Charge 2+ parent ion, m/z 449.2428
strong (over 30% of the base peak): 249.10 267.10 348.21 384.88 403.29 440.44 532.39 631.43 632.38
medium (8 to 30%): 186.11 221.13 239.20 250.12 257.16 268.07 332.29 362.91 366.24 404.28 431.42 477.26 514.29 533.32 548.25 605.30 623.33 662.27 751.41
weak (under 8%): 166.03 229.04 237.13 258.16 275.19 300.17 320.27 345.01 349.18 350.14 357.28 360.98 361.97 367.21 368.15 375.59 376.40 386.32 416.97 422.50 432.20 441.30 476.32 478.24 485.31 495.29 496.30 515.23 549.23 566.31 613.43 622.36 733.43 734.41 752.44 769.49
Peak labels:
| m/z | ion |
|---|---|
| 275.19 | y2 +KK |
| 332.29 | y3 +G |
| 403.29 | y4 +A |
| 532.39 | y5 +E |
| 631.43 | y6 +V |
| 384.88 | y7^2 +H |
| 267.10 | b2 +EH |
| 366.24 | b3 +V |
| 495.29 | b4 +E |
| 566.31 | b5 +A |
| 623.33 | b6 +G |
| 751.41 | b7 +K |
| 257.16 | y2-H2O |
| 386.32 | y4-NH3 |
| 514.29 | y5-H2O |
| 613.43 | y6-H2O |
| 249.10 | b2-H2O |
| 348.21 | b3-H2O |
| 477.26 | b4-H2O |
| 548.25 | b5-H2O |
| 605.30 | b6-H2O |
| 733.43 | b7-H2O |
| 239.20 | a2 |
| 440.44 | parent-H2O^2 |
| 367.21 | b3 13C |
| 404.28 | y4 13C |
| 478.24 | b4-H2O 13C |
| 533.32 | y5 13C |
| 549.23 | b5-H2O 13C |
| 632.38 | y6 13C |
| 752.44 | b7 13C |
Sequence: EHVEAGKK
Estimated confidence: 99%
Not ruled out: none close
Modifications: none | Molecular formula: C38H64N12O13 | Error: -0.6 ppm | Explained intensity: 74% | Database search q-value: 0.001 | Measured neutral mass: 896.471 Da | Peptide ends: one end was not made by the enzyme | Order taken from the database: none

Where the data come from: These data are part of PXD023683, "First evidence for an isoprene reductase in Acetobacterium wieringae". The enzyme used for digestion was trypsin. Spectra from Orbitrap Fusion Lumos, fragmentation method HCD. Fragment masses are of low resolution, good to about 0.5 m/z.